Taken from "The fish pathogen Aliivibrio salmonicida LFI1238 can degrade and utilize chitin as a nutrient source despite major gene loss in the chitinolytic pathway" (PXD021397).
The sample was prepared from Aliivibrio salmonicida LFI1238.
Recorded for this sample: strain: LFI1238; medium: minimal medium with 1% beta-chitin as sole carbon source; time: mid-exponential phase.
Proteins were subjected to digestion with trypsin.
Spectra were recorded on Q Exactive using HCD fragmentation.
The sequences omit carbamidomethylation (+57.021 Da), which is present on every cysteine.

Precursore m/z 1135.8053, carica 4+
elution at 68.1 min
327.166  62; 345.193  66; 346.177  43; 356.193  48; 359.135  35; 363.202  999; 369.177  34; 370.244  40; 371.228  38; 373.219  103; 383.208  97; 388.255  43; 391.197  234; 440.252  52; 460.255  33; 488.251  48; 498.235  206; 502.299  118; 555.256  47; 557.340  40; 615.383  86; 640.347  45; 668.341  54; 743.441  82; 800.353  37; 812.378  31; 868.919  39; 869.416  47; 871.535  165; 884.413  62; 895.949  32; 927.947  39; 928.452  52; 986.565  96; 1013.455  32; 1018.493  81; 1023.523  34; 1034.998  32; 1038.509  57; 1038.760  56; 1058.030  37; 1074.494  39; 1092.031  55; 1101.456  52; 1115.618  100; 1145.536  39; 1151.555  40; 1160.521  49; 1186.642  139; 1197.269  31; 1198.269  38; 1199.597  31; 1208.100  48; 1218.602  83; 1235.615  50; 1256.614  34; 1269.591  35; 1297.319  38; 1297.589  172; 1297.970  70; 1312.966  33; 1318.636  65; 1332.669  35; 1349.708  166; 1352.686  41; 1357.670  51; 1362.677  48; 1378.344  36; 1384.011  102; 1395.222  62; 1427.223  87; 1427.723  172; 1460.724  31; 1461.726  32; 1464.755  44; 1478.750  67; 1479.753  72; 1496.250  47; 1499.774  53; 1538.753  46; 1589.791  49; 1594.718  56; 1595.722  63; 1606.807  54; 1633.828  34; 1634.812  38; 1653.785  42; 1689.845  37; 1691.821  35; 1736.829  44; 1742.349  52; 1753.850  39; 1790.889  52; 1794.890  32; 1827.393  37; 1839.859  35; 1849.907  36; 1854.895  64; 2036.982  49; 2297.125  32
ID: YAGVPVWNGLTDEFHPTQ[Deamidated]ILADFLTM[Oxidation]QEYAEDKQLNQIK (prob. 0.40)
Neutral mass: 4539.192 Da
Peak identities: 363.202 [a4], 391.197 [b4], 1427.723 [y24^2], 1349.708 [y11], 871.535 [y7], 1186.642 [y10], 502.299 [y4], 1384.011 [y35^3], 1115.618 [y9], 383.208 [internal-PVW], 986.565 [y8], 615.383 [y5], 1218.602 [y31^3], 743.441 [y6], 1479.753 [y12 13C], 1478.750 [y12], 1318.636 [y33^3], 1854.895 [y15], 1606.807 [y13], 1742.349 [y29^2], 928.452 [y15^2 13C], 1790.889 [y15-CH4SO], 1589.791 [y13-NH3], 356.193 [internal-QLN], 488.251 [b5], 1496.250 [y25^2], 869.416 [y14-NH3^2 13C], 1736.829 [y14-NH3], 388.255 [y3], 370.244 [y3-H2O], 868.919 [y14-NH3^2], 927.947 [y15^2], 1753.850 [y14], 371.228 [y3-NH3], 1689.845 [y14-CH4SO], 1827.393 [y31^2], 1058.030 [y17^2], 1691.821 [y28^2], 1332.669 [y11-NH3], 1256.614 [y32^3], 460.255 [a5], 1461.726 [y12-NH3], 895.949 [y15-CH4SO^2], 1199.597 [y30^3], 1460.724 [y12-H2O]